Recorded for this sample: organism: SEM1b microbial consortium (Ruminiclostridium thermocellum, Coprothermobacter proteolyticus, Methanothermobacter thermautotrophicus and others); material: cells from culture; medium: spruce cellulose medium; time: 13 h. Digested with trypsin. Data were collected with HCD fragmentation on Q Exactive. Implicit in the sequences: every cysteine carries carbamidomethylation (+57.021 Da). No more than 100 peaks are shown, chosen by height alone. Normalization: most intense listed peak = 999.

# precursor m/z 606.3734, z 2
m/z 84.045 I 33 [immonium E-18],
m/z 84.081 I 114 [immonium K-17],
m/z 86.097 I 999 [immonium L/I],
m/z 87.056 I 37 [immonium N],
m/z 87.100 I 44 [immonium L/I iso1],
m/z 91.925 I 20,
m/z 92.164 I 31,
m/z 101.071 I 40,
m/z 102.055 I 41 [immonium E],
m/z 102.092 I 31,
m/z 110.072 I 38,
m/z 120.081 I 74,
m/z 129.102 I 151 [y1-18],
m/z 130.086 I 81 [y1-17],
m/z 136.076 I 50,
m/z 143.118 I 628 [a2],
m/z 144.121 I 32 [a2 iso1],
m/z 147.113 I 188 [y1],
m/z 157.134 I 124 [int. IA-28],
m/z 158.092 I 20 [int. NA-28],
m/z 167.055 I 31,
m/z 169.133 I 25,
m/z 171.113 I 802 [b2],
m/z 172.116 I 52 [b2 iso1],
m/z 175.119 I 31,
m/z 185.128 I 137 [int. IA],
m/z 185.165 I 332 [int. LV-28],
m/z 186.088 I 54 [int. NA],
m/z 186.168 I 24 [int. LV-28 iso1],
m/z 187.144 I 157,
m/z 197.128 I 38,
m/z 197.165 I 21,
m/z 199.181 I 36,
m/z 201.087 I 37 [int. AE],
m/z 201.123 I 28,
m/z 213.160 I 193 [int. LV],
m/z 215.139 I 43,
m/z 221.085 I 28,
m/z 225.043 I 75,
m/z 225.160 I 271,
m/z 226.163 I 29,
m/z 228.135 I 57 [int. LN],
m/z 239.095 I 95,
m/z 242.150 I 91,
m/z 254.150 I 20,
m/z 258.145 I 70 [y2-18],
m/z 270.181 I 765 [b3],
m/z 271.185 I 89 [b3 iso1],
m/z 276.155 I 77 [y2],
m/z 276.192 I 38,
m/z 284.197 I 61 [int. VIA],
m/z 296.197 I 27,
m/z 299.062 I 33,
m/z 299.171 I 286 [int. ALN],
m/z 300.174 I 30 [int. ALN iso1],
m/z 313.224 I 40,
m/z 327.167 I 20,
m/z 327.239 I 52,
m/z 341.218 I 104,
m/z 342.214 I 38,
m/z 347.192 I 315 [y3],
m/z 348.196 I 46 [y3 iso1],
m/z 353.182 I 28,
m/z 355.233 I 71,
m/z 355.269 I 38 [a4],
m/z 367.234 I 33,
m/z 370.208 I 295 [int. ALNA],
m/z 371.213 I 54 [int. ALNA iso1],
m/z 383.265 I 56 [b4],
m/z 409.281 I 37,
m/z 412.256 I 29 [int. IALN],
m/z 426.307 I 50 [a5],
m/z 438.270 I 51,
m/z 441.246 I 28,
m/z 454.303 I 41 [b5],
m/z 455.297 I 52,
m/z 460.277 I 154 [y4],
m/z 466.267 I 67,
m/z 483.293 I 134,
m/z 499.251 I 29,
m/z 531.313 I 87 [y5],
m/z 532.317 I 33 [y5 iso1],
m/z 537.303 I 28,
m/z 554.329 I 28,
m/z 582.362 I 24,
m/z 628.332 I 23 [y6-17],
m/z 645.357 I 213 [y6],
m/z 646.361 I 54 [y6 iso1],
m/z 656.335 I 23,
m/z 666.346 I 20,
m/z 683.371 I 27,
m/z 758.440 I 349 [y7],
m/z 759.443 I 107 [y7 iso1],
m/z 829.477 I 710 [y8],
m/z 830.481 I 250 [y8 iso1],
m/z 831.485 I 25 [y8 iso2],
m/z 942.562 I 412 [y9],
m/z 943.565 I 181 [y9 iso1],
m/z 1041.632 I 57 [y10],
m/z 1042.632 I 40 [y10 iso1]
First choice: GLVIALNAIAEK 99%
Chemical formula: C55H98N14O16 | Calculated mass: 1210.7285 Da | Matched intensity: 80% | Bond coverage: 10 of 11 | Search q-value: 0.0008 | Species: Acetivibrio thermocellus | Measured neutral mass: 1210.732 Da | Order taken from the database: G1-L2